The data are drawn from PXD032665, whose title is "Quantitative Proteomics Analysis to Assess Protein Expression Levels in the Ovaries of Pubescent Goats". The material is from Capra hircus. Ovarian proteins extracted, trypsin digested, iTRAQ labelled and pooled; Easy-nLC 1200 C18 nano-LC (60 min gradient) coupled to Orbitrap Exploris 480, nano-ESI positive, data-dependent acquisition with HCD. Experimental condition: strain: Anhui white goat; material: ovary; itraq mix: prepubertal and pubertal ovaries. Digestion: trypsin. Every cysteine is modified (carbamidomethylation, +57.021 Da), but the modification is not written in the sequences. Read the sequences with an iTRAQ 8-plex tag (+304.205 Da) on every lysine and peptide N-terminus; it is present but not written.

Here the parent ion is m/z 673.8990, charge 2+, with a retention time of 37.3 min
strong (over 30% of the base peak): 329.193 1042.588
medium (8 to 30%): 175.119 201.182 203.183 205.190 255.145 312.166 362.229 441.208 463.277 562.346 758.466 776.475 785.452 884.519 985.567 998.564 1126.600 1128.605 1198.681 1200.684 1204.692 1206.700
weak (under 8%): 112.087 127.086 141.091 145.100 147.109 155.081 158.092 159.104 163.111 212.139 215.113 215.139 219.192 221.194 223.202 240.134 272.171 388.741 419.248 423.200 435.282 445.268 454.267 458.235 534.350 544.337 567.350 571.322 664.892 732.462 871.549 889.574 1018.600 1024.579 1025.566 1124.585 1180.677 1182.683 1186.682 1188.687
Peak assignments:
175.119 y1
272.171 y2
329.193 y3
458.235 y4
571.322 y5
785.452 y7
884.519 y8
985.567 y9
362.229 b1
463.277 b2
562.346 b3
776.475 b5
889.574 b6
1018.600 b7
158.092 y1-NH3
255.145 y2-NH3
312.166 y3-NH3
441.208 y4-NH3
445.268 b2-H2O
544.337 b3-H2O
758.466 b5-H2O
871.549 b6-H2O
435.282 a2
534.350 a3
664.892 prec-H2O++
127.086 GP-CO internal
155.081 GP internal
215.139 IT internal
112.087 R-NH3 immonium
Interpretation: GTVITIEGPR, probability 99%
Elemental formula: C52[13C]7H103N16[15N]O18
Calculated mass: 1345.7872 Da
Bonds covered: 8 of 9
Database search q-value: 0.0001
Protein match: S-methyl-5'-thioadenosine phosphorylase (MTAP, A0A452EN12)
Species: Capra hircus